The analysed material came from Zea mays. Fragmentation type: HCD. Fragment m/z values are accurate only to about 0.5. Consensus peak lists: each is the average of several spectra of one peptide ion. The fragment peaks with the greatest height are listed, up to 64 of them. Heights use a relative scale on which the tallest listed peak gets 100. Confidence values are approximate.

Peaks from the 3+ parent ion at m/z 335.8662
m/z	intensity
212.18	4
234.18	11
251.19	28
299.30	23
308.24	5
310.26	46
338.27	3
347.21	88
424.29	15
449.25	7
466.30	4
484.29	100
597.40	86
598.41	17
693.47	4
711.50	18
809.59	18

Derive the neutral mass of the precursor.
1004.577 Da [(m/z − 1.00728) × 3].

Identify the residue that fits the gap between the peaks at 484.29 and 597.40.
The spacing comes out at 113.11. That corresponds to leucine or isoleucine (L/I), residue mass 113.08.

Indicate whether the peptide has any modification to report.
Nope.

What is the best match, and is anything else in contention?
1) VPVLLHGDR (99%)

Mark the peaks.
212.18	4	unknown
234.18	11	unknown
251.19	28	unknown
299.30	23	y5++
308.24	5	unknown
310.26	46	unknown
338.27	3	unknown
347.21	88	y3+
424.29	15	unknown
449.25	7	unknown
466.30	4	y4-H2O+
484.29	100	y4+
597.40	86	y5+
598.41	17	y5+ 13C
693.47	4	y6-NH3+
711.50	18	unknown
809.59	18	y7+

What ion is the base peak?
That peak, m/z 484.29, is y4+: the last 4 residues (HGDR), charge 1+.